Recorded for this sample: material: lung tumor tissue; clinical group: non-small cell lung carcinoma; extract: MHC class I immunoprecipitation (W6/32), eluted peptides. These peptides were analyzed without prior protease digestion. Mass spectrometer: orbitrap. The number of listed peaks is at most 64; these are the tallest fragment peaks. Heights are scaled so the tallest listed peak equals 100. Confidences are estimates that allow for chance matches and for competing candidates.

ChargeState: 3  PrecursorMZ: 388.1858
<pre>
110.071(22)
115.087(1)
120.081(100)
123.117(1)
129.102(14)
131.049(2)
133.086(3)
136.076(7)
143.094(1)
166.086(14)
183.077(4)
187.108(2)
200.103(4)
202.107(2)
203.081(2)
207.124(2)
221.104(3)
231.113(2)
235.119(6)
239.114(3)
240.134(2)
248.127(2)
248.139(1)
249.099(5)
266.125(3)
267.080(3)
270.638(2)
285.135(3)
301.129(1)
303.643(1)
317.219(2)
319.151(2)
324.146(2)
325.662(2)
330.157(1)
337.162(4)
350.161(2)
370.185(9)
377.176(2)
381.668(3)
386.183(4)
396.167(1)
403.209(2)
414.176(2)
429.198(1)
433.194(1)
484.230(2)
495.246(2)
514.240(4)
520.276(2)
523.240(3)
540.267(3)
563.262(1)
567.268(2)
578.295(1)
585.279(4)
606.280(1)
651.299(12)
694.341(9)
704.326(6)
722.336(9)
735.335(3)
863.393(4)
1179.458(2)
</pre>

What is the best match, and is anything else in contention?
* AQHFTHQFF (confidence 0.99)

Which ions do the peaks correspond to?
110.07: imm. H; 120.08: imm. F; 166.09: y1; 183.08: b2-NH3; 200.10: b2; 221.10: internal-TH-H2O; 239.11: internal-TH; 266.13: internal-QH; 285.14: internal-HF; 319.15: b3-H2O; 337.16: b3; 386.18: internal-HFT; 484.23: b4; 514.24: internal-QHFT; 523.24: internal-HFTH; 567.27: b5-H2O; 585.28: b5; 694.34: a6; 704.33: b6-H2O; 722.34: b6

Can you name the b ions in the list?
b2, b3, b4, b5 and b6.

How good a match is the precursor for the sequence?
Using the theoretical m/z of 388.1858, one obtains an error of 0.0 ppm.

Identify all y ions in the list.
y1.

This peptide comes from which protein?
Prostaglandin G/H synthase 1 (PTGS1, P23219), residues 201 to 209 (other genes whose proteins hold it: 1).